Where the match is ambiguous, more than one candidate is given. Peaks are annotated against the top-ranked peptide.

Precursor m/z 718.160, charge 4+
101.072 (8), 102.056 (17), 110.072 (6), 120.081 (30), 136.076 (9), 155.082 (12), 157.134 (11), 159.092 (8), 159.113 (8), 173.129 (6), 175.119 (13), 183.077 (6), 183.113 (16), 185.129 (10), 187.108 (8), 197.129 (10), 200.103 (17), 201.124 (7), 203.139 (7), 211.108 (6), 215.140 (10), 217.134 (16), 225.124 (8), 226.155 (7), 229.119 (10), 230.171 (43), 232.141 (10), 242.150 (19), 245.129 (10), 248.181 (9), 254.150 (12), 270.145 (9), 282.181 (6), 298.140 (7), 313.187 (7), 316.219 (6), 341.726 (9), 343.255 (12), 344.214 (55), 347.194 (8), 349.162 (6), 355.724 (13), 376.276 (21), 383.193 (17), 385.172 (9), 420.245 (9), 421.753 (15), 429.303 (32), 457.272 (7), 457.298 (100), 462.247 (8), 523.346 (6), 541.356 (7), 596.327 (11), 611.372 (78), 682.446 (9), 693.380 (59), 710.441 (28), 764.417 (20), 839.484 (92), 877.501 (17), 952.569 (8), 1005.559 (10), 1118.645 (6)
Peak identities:
175.119: y(1)
232.141: y(2)
596.327: y(6)
693.380: y(7)
347.194: y(7)^2+
764.417: y(8)
877.501: y(9)
1005.559: y(10)
1118.645: y(11)
344.214: b(1)
457.298: b(2)
611.372: b(4)
710.441: b(5)
839.484: b(6)
952.569: b(7)
316.219: a(1)
429.303: a(2)
682.446: a(5)
155.082: PG internal
157.134: LA-28 internal
159.113: SV-28 internal
173.129: SL-28 internal
183.113: SL-18 internal
185.129: LA internal
187.108: SV internal
200.103: AQ internal
201.124: SL internal
211.108: VE-18 internal
229.119: VE internal
242.150: LQ internal
254.150: PGV internal
282.181: LAP internal
313.187: LAQ internal
349.162: PGGH internal
383.193: PGVE internal
462.247: PGGHL internal
101.072: Q immonium
102.056: E immonium
110.072: H immonium
230.171: whole tag
Possible peptides:
1. [+229.1629]-NIPGVELAQVDSLSVLQLAPGGHLGR	99%
Formula: C124[13C]4H214N35[15N]O38 | Calculated monoisotopic mass: 2868.6024 Da | Cleavages seen: 14 of 25 | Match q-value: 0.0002 | Protein: Large ribosomal subunit protein uL4 C-terminal domain-containing protein (EHUX00137_LOCUS35059, A0A7S3TA72) | Protein's organism: Emiliania huxleyi | Observed mass: 2868.611 Da | Order taken from the database: P3-G4, A8-V15, G21-L24

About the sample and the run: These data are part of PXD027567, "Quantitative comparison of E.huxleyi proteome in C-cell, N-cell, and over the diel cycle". Organism: Emiliania huxleyi. Proteins were cut into peptides with trypsin. MS2 spectra: HCD, acquired on Q Exactive HF.